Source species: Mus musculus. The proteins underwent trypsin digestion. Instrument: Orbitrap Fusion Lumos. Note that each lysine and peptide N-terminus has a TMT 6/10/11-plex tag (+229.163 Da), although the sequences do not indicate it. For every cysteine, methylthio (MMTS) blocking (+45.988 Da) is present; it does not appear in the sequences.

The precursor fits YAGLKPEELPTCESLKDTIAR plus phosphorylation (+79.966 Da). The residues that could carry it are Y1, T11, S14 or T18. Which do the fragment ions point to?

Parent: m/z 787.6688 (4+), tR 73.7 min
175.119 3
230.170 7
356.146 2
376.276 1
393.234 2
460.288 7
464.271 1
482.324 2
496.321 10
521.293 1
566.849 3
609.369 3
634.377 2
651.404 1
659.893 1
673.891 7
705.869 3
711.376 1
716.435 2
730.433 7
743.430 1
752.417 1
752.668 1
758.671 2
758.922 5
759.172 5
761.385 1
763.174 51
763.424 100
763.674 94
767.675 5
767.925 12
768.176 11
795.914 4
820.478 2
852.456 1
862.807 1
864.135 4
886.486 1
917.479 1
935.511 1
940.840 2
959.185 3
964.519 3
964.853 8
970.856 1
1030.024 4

y8(2+) at 566.849 and y10(2+) at 705.869 can be matched with the modification on T11, but not with it on S14. y4 at 460.288, y8(2+) at 566.849 and y10(2+) at 705.869: consistent with T11, not with T18. With the modification on T11 there is a fit to b5(2+) at 496.321, b8(2+) at 673.891 and b9(2+) at 730.433; with it on Y1 there is not. The modification sits at T11, so the peptide is YAGLKPEELPT[Phospho]CESLKDTIAR.

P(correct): 98%
Assignments:
* 175.119 = y1
* 230.170 = cleaved tag
* 356.146 = internal PEE
* 393.234 = b1
* 460.288 = y4
* 464.271 = b2
* 496.321 = b5(2+)
* 521.293 = b3
* 566.849 = y8(2+)
* 609.369 = b7(2+)
* 634.377 = b4
* 673.891 = b8(2+)
* 705.869 = y10(2+)
* 730.433 = b9(2+)
* 763.174 = precursor-98(4+)
* 763.424 = precursor-98(4+) isotope
* 763.674 = precursor-98(4+) 2nd isotope
* 795.914 = y12-98(2+)
* 820.478 = b11-98(2+)
* 852.456 = y13-98(2+)
* 1030.024 = y16-98(2+)